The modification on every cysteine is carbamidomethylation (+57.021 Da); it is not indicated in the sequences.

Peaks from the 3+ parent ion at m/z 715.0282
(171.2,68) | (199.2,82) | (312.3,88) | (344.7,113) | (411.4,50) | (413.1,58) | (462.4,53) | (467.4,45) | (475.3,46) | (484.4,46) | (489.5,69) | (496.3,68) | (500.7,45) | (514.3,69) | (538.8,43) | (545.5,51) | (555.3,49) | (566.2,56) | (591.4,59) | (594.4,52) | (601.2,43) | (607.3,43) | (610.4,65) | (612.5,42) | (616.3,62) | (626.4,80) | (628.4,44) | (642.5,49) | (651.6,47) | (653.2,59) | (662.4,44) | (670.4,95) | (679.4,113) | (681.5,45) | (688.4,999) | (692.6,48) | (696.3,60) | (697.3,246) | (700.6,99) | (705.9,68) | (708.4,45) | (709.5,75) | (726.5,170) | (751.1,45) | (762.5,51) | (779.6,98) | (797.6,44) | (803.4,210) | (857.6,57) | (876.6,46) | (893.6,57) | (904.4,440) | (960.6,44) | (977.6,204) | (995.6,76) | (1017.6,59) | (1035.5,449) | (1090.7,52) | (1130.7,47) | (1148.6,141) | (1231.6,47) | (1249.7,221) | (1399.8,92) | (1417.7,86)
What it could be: {"VVLVNSNPATIMTDPETADR": "almost certain, 99%"}
Chemical formula: C90H151N25O33S
Mass error: +0.0 ppm
Cleavages seen: 13 of 19
Precursor neutral mass: 2142.063 Da
Order taken from the database: N5-S6, P8-A9, T17-R20
What each peak is: 462.4: y4+; 591.4: y5+; 688.4: y6+; 344.7: y6++; 803.4: y7+; 904.4: y8+; 1035.5: y9+; 1148.6: y10+; 1249.7: y11+; 1417.7: y13+; 199.2: b2+; 312.3: b3+; 411.4: b4+; 612.5: b6+; 726.5: b7+; 995.6: b10+; 670.4: y6-H2O+; 1017.6: y9-H2O+; 1231.6: y11-H2O+; 1399.8: y13-H2O+; 700.6: y13-H2O++; 594.4: b6-H2O+; 708.4: b7-H2O+; 876.6: b9-H2O+; 977.6: b10-H2O+; 1090.7: b11-H2O+; 171.2: a2+

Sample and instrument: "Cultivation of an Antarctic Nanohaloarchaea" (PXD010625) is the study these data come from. Recorded for this sample: run type: fraction series; organism: Candidatus Nanohaloarchaeum antarcticus with Halorubrum lacusprofundi (enrichment co-culture); material: cells (whole cell protein extract); extract: SDS-PAGE gel slice, in-gel trypsin digest; fraction: gel slice 175-315 kDa. Proteolytic enzyme: trypsin. The measurements were made on Orbitrap Fusion Lumos. Expect fragment mass errors of up to 0.5 m/z.